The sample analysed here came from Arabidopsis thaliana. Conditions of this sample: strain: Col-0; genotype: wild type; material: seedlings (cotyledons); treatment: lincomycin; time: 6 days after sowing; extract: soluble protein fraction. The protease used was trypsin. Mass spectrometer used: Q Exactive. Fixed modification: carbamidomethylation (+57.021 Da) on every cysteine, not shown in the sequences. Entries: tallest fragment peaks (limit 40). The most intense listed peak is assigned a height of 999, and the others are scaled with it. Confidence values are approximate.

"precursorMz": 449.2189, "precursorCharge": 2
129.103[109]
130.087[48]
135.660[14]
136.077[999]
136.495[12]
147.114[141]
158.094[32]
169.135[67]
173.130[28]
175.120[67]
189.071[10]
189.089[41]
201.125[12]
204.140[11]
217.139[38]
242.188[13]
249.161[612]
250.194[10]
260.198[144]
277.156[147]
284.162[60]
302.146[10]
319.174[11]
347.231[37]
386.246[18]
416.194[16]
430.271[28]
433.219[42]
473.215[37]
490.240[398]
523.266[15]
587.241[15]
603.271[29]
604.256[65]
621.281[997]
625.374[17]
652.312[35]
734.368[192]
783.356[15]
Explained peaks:
imm(Y): 136.077
y6: 621.281
a2: 249.161
y5: 490.240
y7: 734.368
b2: 277.156
y1: 175.120
y6-NH3: 604.256
y4: 433.219
y5-NH3: 473.215
y1-NH3: 158.094
y6-H2O: 603.271
y4-NH3: 416.194
y3: 319.174
int MG: 189.071
y3-NH3: 302.146
Leading candidate: YLMGNGSR (confidence 0.99)
Molecular formula: C37H60N12O12S
Monoisotopic mass: 896.4174 Da
Error: +6.5 ppm
Cleavages seen: 6 of 7
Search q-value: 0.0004
Neutral mass: 896.423 Da
Order not shown by the fragments: G6-S7